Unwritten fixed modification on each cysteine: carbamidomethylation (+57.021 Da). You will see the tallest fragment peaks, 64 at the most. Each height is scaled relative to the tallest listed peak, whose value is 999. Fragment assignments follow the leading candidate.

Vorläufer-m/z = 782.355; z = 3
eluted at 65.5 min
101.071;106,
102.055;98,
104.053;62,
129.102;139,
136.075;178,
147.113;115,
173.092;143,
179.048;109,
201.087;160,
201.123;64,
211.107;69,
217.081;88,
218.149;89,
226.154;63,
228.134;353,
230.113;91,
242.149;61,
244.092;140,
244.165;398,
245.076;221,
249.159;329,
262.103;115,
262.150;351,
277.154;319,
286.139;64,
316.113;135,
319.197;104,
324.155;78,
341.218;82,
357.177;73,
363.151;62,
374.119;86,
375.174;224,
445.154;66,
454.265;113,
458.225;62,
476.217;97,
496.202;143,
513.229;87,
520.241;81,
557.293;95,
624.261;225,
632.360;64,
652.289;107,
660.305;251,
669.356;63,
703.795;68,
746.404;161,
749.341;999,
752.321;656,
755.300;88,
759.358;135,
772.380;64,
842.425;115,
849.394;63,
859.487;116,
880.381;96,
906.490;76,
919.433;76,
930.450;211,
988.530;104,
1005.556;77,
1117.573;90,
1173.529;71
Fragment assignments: [(262.150, "y(2)"), (652.289, "y(6)"), (749.341, "y(7)"), (375.174, "y(7)++"), (880.381, "y(8)"), (703.795, "y(13)++"), (752.321, "y(14)++"), (228.134, "b(2)"), (341.218, "b(3)"), (557.293, "b(5)"), (842.425, "b(8)"), (211.107, "b(2)-NH3"), (286.139, "internal VDA"), (324.155, "internal PPE"), (458.225, "internal QISE"), (496.202, "internal PPEGD"), (624.261, "internal PPEGDQ"), (101.071, "imm. Q"), (102.055, "imm. E"), (104.053, "imm. M")]
Best candidate: VQISEVDAPPEGDQMPSSTDSR
How sure: 0.90
Modifications: none; From protein: Ras association domain-containing protein 2 (RASSF2, P50749); Taxon: Homo sapiens; Measured neutral mass: 2344.043 Da; Order not fixed by the main ion series: V1-Q2, S4-E5, V6-A8, P10-Q14, S17-D20, S21-R22

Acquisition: The sample under study is from Homo sapiens. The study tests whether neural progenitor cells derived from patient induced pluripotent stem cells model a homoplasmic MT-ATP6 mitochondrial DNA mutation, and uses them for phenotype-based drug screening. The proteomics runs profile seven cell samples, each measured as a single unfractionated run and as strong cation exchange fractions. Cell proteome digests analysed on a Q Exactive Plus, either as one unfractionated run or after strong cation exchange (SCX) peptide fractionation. The sample: method: strong cation exchange fractionation; extract: strong cation exchange peptide fraction; fraction: SCX fraction 2. The peptides result from digestion with trypsin. Fragmentation: HCD.